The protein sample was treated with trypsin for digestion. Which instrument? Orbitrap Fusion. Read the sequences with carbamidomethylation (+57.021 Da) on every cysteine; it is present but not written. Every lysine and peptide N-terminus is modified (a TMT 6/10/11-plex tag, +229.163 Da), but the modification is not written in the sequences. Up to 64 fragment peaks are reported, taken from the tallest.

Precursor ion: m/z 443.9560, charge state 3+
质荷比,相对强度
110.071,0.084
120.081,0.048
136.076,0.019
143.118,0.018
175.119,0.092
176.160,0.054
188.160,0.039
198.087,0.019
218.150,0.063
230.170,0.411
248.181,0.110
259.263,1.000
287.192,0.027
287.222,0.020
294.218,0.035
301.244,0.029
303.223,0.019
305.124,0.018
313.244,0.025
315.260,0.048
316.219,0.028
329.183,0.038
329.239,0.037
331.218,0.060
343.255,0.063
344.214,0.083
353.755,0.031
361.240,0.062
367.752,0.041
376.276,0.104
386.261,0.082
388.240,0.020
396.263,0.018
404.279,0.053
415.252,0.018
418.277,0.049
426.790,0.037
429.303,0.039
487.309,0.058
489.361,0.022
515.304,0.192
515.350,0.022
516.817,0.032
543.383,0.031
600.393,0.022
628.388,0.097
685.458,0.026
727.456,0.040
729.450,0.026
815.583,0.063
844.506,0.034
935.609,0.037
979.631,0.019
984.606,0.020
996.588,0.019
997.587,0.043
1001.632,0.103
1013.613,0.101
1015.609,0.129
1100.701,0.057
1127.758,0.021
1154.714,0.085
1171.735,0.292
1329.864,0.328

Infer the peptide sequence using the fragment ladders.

Precursor record: m/z 443.9560 | charge 3+ | neutral mass 1328.846 Da.

In the b series, reading runs from the N-terminus and begins at a proton (1.007):
b1 329.239: +328.232 = V with the terminal +229.16
b2 386.261: +57.022 = G
b3 515.304: +129.043 = E
b4 628.388: +113.084 = L/I
b5 727.456: +99.068 = V
Beyond the last b ion, up to the whole peptide (MH+, less water): 584.39 = residues not identified by this step

These singly charged ions give only part of the sequence: VGELV[584.39 Da]. Each L may be isoleucine.

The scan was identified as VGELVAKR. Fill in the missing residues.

AK[+229.1629]R accounts for the 584.39 gap (calc. 584.396).
The peptide's calculated mass is 1328.855 Da.

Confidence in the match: highly likely, 90%
Peaks accounted for: y1 at 175.12 | y7 at 1001.63 | b1 at 329.24 | b2 at 386.26 | b3 at 515.30 | b4 at 628.39 | b5 at 727.46 | y2-NH3 at 515.35 | y4-NH3 at 685.46 | y7-NH3 at 984.61 | a1 at 301.24 | a3 at 487.31 | a4 at 600.39 | precursor at 1329.86 | intact tag at 230.17